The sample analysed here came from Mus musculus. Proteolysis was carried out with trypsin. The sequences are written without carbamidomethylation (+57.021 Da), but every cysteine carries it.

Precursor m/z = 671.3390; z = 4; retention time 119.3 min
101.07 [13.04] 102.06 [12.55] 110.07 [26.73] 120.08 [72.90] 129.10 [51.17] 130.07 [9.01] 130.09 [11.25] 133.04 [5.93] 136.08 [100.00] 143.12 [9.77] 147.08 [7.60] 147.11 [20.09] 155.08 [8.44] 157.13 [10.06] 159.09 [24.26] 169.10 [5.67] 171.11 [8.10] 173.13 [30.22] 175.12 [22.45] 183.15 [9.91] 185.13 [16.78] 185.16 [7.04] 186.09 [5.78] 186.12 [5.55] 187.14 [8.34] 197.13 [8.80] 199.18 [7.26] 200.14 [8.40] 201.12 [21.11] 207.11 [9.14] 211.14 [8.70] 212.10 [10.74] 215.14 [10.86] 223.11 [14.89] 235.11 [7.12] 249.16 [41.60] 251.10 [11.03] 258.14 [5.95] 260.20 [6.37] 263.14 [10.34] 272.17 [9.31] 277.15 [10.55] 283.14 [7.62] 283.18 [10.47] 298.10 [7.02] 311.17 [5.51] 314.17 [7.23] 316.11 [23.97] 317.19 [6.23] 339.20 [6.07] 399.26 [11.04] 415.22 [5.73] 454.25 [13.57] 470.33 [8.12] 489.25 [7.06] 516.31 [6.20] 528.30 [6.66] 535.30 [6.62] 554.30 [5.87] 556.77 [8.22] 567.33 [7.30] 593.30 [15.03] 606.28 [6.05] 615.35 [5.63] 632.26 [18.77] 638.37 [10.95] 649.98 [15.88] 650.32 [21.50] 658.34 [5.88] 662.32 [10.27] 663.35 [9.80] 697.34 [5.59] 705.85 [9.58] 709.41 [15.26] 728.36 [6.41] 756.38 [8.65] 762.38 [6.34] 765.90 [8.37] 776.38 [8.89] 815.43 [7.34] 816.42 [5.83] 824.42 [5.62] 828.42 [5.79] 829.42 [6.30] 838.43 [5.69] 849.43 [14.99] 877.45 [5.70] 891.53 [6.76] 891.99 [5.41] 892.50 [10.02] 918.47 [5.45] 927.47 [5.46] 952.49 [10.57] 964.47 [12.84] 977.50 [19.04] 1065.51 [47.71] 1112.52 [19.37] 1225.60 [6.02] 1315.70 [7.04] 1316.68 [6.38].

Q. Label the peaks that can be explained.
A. 102.06 (immonium E), 110.07 (immonium H), 120.08 (immonium F), 133.04 (immonium C(cam)), 157.13 (a2), 175.12 (y1), 185.13 (b2), 311.17 (y6-NH3++), 314.17 (b3), 317.19 (y3), 415.22 (internal-AELT), 454.25 (y4), 528.30 (b5), 556.77 (y10++), 567.33 (y5), 638.37 (y6), 697.34 (y13-NH3++), 705.85 (y13++), 709.41 (y7), 762.38 (y14++), 927.47 (y18++), 952.49 (y9), 1112.52 (y10), 1225.60 (y11)

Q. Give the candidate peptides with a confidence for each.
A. LAELTPGFSGADIANICNEAALHAAR [0.99]